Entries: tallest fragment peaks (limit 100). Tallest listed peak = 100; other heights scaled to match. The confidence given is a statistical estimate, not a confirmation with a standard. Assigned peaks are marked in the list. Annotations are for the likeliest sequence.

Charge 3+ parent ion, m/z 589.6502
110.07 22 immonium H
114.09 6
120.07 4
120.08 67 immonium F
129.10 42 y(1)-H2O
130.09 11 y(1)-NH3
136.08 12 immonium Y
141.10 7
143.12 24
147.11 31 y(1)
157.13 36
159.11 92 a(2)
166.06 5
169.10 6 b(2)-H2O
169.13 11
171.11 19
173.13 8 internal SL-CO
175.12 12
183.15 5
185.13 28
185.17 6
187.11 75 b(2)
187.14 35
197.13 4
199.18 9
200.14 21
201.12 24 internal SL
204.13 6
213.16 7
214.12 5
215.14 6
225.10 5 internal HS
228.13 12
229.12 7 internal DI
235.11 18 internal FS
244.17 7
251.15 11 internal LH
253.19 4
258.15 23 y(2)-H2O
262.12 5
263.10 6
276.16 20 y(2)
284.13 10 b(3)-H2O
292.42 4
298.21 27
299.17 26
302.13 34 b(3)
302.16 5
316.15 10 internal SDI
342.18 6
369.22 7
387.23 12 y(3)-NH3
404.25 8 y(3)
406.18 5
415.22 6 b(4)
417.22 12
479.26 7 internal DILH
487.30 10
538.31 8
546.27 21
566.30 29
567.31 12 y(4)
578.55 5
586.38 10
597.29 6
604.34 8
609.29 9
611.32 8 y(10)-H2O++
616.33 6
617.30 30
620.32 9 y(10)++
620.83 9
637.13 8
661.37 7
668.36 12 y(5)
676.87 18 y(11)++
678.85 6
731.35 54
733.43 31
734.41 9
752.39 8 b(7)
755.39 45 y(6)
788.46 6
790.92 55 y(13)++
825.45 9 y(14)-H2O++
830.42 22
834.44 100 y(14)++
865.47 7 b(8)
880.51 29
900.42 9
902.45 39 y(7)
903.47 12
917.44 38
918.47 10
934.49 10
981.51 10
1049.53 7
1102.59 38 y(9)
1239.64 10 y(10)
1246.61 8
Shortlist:
  VSDILHSLFSTYKEK - 99%
Mods: none
Molecular formula: C81H127N19O25
Explained intensity: 54%
Bond coverage: 14 of 14
From protein: Ran-binding protein 6 (RANBP6, O60518)
Position in protein: 850-864
Residues the ladder does not order: none

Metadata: The sample was prepared from Homo sapiens. Protease used: trypsin. Fragmentation technique: HCD.